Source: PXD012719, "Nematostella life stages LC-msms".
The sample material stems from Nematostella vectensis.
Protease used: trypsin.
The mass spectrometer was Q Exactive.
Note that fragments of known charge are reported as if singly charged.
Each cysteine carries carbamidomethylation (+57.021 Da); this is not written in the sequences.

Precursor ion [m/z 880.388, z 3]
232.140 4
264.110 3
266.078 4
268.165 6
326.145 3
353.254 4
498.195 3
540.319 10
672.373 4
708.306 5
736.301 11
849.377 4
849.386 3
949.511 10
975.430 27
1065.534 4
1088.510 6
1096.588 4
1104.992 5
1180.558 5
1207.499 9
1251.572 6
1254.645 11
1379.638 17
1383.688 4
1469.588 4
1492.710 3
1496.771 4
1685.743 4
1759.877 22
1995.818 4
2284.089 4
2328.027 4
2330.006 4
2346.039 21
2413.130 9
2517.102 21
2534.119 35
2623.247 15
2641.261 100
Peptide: no peptide assigned